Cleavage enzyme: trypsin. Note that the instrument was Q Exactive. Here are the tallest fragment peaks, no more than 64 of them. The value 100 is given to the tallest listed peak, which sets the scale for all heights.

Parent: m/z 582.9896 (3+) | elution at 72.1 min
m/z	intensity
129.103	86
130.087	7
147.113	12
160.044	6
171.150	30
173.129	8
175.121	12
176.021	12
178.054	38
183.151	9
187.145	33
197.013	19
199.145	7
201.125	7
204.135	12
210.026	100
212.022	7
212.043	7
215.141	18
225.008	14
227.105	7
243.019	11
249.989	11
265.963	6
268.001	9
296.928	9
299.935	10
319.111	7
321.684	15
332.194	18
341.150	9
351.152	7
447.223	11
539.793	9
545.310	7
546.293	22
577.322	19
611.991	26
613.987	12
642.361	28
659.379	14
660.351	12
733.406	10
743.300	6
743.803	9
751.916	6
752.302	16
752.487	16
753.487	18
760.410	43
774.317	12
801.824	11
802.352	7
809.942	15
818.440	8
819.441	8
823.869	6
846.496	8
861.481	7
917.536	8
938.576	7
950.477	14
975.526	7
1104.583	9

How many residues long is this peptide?
Number of residues: 17.

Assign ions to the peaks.
y1-18 129.103
y8 760.410
b12-17^2+ 642.361
y6 546.293
p-17^3+ 577.322
y4 332.194
y7-17^2+ 321.684
y16^2+ 809.942
y7 659.379
y13^2+ 660.351
y2 204.135
y1 147.113
y5 447.223
y11 1104.583
y10 975.526
y1-17 130.087
y9 861.481

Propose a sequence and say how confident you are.
KVSISKENTTIVDGAGK [0.99]

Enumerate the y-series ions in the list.
y1, y2, y4, y5, y6, y7, y8, y9, y10, y11, y13 and y16.